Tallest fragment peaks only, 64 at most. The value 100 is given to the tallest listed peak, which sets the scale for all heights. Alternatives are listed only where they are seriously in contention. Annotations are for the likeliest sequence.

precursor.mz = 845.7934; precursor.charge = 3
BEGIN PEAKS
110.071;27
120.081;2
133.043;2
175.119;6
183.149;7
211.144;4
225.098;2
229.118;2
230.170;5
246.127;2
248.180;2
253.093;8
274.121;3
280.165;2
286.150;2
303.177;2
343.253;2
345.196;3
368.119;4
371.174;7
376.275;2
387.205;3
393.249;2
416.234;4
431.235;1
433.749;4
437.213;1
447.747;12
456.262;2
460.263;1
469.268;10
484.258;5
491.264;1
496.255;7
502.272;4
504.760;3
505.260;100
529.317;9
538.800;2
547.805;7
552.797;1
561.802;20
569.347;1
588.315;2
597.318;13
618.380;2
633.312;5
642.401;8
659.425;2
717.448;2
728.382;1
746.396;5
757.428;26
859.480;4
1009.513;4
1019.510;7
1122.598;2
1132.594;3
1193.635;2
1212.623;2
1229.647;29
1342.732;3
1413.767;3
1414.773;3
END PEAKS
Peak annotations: 110.071 (immonium H); 133.043 (immonium C(cam)); 175.119 (y1); 183.149 (internal-LP-CO); 211.144 (internal-LP); 225.098 (internal-DH-CO); 229.118 (internal-LD); 230.170 (tag ion); 246.127 (internal-LC[Carbamidomethyl]-CO); 253.093 (internal-DH); 274.121 (internal-LC[Carbamidomethyl]); 286.150 (y2-NH3); 303.177 (y2); 345.196 (b1); 368.119 (internal-DHD); 371.174 (internal-PLC[Carbamidomethyl]); 387.205 (internal-LC[Carbamidomethyl]L); 416.234 (b2); 431.235 (y3); 437.213 (internal-HDLA); 447.747 (b6^2); 484.258 (y4-H2O); 496.255 (b7-H2O^2); 502.272 (y4); 505.260 (b7^2); 529.317 (b3); 552.797 (b8-H2O^2); 561.802 (b8^2); 588.315 (b9-H2O^2); 597.318 (b9^2); 633.312 (y5); 642.401 (b4); 728.382 (internal-PLC[Carbamidomethyl]LLM); 746.396 (y6); 757.428 (b5); 859.480 (y7); 1009.513 (b7); 1019.510 (y8); 1122.598 (b8); 1132.594 (y9); 1193.635 (b9); 1212.623 (y10-NH3); 1229.647 (y10); 1342.732 (y11); 1413.767 (y12); 1414.773 (y12 iso1)
Best hit: [TMT6plex]-DALLDHDLALPLC[Carbamidomethyl]LLMAQQR
Confidence: very strong, 99%
Calculated mass: 2534.3552 Da; Precursor error: +1.3 ppm; Bond coverage: 19 of 19; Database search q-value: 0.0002; Precursor neutral mass: 2534.358 Da; Residues whose order the peaks leave open: none

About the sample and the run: Species: Mus musculus. Digestion of the proteins employed trypsin. Setup: Q Exactive, HCD.